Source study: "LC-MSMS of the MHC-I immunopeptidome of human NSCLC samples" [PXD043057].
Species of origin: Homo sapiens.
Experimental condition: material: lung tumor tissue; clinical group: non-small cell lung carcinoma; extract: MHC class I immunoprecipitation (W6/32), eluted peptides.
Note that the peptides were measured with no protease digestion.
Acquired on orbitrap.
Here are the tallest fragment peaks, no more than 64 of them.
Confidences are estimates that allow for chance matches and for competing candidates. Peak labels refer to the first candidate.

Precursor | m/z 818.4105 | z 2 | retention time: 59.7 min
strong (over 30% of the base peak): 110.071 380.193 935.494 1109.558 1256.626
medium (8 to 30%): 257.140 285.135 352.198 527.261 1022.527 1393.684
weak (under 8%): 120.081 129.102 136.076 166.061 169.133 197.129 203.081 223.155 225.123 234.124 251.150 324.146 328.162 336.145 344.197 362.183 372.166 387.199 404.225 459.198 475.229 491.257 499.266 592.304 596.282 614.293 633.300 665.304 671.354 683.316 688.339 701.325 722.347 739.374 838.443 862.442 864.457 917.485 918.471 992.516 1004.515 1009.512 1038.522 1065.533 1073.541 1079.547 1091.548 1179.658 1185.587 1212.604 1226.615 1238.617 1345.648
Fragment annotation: {"404.225": "y4+", "491.257": "y5+ +S", "592.304": "y6+ +T", "739.374": "y7+ +F", "838.443": "y8+ +V", "935.494": "y9+ +P", "1022.527": "y10+ +S", "1109.558": "y11+ +S", "1256.626": "y12+ +F", "1393.684": "y13+ +H", "380.193": "b3+ +(+42.01)-SIH", "527.261": "b4+ +F", "614.293": "b5+ +S", "701.325": "b6+ +S", "387.199": "y4-NH3+", "722.347": "y7-NH3+", "917.485": "y9-H2O+", "918.471": "y9-NH3+", "1004.515": "y10-H2O+", "1091.548": "y11-H2O+", "1238.617": "y12-H2O+", "688.339": "y13-H2O++", "225.123": "b2-H2O+", "362.183": "b3-H2O+", "596.282": "b5-H2O+", "683.316": "b6-H2O+", "352.198": "a3+", "499.266": "a4+", "169.133": "internal PV-CO", "197.129": "internal PV", "223.155": "internal IH-CO", "251.150": "internal IH", "257.140": "internal HF-CO", "285.135": "internal HF", "344.197": "internal PVF", "372.166": "internal HFS", "459.198": "internal HFSS", "110.071": "imm H", "120.081": "imm F"}
Call: (+42.01)-SIHFSSPVFTSRSAA, probability 99%
Mods: acetylation on the N-terminus
Formula: C73H110N20O23
Theoretical neutral mass: 1634.8053 Da
Error: +0.7 ppm
Bond coverage: 10 of 14
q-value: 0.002
Source protein: Keratin, type II cytoskeletal 7 (KRT7, P08729)
Order not fixed by the main ion series: S1-I2, R12-A15